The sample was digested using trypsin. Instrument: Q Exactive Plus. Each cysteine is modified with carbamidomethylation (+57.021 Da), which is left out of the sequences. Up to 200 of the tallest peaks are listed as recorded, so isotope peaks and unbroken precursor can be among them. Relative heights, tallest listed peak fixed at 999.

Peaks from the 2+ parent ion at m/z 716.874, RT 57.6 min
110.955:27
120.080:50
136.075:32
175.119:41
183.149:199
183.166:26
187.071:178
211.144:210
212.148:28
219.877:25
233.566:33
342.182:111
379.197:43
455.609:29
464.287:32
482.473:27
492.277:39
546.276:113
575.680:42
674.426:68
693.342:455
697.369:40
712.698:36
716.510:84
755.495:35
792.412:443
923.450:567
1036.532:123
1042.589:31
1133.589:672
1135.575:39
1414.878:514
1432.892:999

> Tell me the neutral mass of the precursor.
1431.733 Da [(m/z − 1.00728) × 2].

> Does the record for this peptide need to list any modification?
No reportable modification.

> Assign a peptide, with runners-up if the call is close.
- EGLPLMVFANWR	99%

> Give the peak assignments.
[(1133.589, "y9+"), (923.450, "y7+"), (693.342, "y5+"), (792.412, "y6+"), (211.144, "int LP"), (183.149, "int LP-CO"), (187.071, "b2+"), (1036.532, "y8+"), (546.276, "y4+"), (342.182, "int PLM"), (120.080, "F immonium"), (379.197, "b4-H2O+"), (175.119, "y1+"), (492.277, "b5-H2O+"), (212.148, "int LP isotope")]

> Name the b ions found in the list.
b2.

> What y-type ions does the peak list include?
y1, y4, y5, y6, y7, y8 and y9.